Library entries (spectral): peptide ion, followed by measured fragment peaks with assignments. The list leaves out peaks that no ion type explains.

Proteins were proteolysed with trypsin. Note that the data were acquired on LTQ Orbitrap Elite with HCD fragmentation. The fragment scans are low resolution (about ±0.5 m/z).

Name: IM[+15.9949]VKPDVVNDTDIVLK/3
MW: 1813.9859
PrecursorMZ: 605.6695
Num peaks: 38
147.05 16 y(1)
180.17 41 y(3)(2+)
260.28 20 y(2)
261.15 27 b(2)
350.82 23 b(6)(2+)
359.28 16 y(3)
360.26 18 b(3)
400.47 49 b(7)(2+)
450.02 24 b(8)(2+)
459.40 8 y(8)(2+)
472.36 14 y(4)
473.41 6 y(4)+i
507.08 8 b(9)(2+)
564.46 9 b(10)(2+)
587.47 21 y(5)
600.04 17 prec-H2O(3+)
664.65 25 y(12)(2+)
672.35 10 b(12)(2+)
688.48 30 y(6)
689.48 15 y(6)+i
700.44 16 b(6)
701.41 6 b(6)+i
728.58 34 y(13)(2+)
771.47 10 a(7)
785.51 10 y(7)-H2O
799.50 84 b(7)
800.49 36 b(7)+i
803.52 42 y(7)
804.51 22 y(7)+i
851.76 34 y(15)(2+)
898.54 14 b(8)
899.58 15 y(8)-H2O
917.57 100 y(8)
918.55 60 y(8)+i
1016.63 12 y(9)
1017.60 8 y(9)+i
1327.80 11 y(12)
1328.77 11 y(12)+i
Match confidence: confident, 99%

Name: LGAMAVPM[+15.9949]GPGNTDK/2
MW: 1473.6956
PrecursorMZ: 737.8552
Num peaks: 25
171.12 16 b(2)
242.18 20 b(3)
345.21 9 a(4) or y(3)-H2O
363.16 5 y(3)
373.14 11 b(4)
416.22 10 a(5)
427.22 10 b(5)-NH3
428.18 4 b(5)-NH3+i
444.25 18 b(5)
445.22 5 b(5)+i
466.97 21 y(9)(2+)
515.33 9 a(6)
543.26 9 b(6)
631.48 8 y(6)
640.37 6 b(7)
670.35 4 y(7)-H2O
688.36 26 y(7)
689.32 6 y(7)+i
914.47 6 y(9)-H2O
915.42 7 y(9)-NH3
932.48 100 y(9)
933.45 37 y(9)+i
1031.51 10 y(10)
1032.49 5 y(10)+i
1102.64 10 y(11)
Match confidence: confident, 99%

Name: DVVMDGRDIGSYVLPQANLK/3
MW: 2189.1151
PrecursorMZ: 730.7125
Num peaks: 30
187.14 32 a(2)
215.12 29 b(2)
314.21 17 b(3)
335.85 34 y(6)(2+)
392.36 12 y(7)(2+)
445.18 11 b(4)
501.24 6 b(9)(2+)
525.56 11 y(14)(3+)
654.80 12 b(12)(2+)
670.39 100 y(6)
671.42 54 y(6)+i
724.90 11 prec-H2O(3+)
783.42 31 y(7)
784.48 18 y(7)+i
816.28 8 y(15)(2+)
873.81 16 y(16)(2+) or b(16)(2+)
882.54 20 y(8)
883.51 13 y(8)+i
888.47 7 b(8)
939.29 29 y(17)(2+)
957.22 24 b(18)-H2O(2+)
988.77 36 y(18)(2+)
1001.50 11 b(9)
1058.54 6 b(10)
1127.54 13 b(11)-H2O
1128.62 10 b(11)-H2O+i
1145.59 17 b(11)
1308.68 23 b(12)
1309.67 11 b(12)+i
1407.75 10 b(13)
Match confidence: confident, 99%

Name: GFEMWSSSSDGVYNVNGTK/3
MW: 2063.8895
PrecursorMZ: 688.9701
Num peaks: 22
159.05 19 imm(W)
177.08 26 a(2)
187.15 17 b(2)-H2O
205.07 19 b(2)
233.12 8 b(4)(2+)
305.14 10 y(3)
326.28 8 b(5)(2+)
334.19 27 b(3)
419.20 16 y(4)
465.16 12 b(4)
491.32 8 b(9)-H2O(2+)
518.33 25 y(5)
519.18 8 y(5)+i
632.33 31 y(6)
633.38 10 y(6)+i
795.47 100 y(7)
796.47 30 y(7)+i
894.59 15 y(8)
900.54 8 b(17)-H2O(2+)
951.67 21 y(9)
1066.59 16 y(10)
1153.57 10 y(11)
Match confidence: confident, 99%